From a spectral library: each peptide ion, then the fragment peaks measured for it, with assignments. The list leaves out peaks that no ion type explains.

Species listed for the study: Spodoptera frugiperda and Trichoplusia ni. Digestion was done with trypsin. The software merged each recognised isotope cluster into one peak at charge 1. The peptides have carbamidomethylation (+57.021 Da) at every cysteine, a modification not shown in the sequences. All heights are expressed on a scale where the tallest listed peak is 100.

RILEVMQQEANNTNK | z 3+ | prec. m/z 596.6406
129.101 5.86 "y1-18"
258.111 6.62 "internal QE"
383.277 6.25 "b3"
512.323 50.00 "b4"
590.297 6.57 "y5"
611.388 100.00 "b5"
661.330 10.83 "y6"
714.438 6.01 "a6"
742.424 40.67 "b6"
790.371 11.15 "y7"
870.490 10.34 "b7"
901.400 8.30 "y8-17"
918.435 8.29 "y8"
1029.462 9.34 "y9-17"
Probability correct: 99%

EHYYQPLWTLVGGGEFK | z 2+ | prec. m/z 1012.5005
249.098 36.82 "b2-18"
267.109 69.68 "b2"
397.228 5.91 "internal PLW"
412.160 26.00 "b3-18"
430.172 64.55 "b3"
537.275 7.79 "y5"
593.239 10.12 "b4"
594.290 37.23 "y6"
693.357 9.26 "y7"
703.288 8.64 "b5-18"
721.302 13.39 "b5"
806.447 10.98 "y8"
907.492 11.08 "y9"
1303.711 100.00 "y12"
Probability correct: 99%

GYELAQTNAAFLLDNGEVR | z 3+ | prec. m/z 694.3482
120.081 51.61 "immonium F"
136.076 28.37 "immonium Y"
175.119 6.23 "y1"
193.097 48.68 "a2"
221.092 13.16 "b2"
274.187 11.11 "y2"
350.137 28.69 "b3"
574.296 56.59 "y5"
689.320 72.85 "y6"
802.405 100.00 "y7"
809.921 24.46 "y15(2+)"
915.490 35.72 "y8"
1062.563 65.97 "y9"
1133.594 27.12 "y10"
Probability correct: 99%

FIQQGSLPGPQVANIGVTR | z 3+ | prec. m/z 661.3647
120.081 18.87 "immonium F"
173.129 6.56 "internal SL-28"
175.120 6.43 "y1"
186.089 5.03 "internal QG"
201.123 5.62 "internal SL"
226.119 8.44 "internal PQ"
233.165 20.92 "a2"
257.124 7.41 "internal QQ"
261.161 5.71 "b2"
380.193 24.11 "internal PGPQ"
389.222 5.32 "b3"
432.255 32.01 "y4"
519.292 7.66 "y10-17(2+)"
527.809 18.70 "y10(2+)"
545.342 20.81 "y5"
643.329 7.73 "b6-18"
659.381 44.29 "y6"
730.422 100.00 "y7"
756.396 6.95 "b7-18"
757.392 7.48 "b7-17"
829.490 46.48 "y8"
911.479 6.04 "b9-17"
957.557 6.48 "y9"
1111.619 27.73 "y11"
1208.683 60.30 "y12"
Probability correct: 99%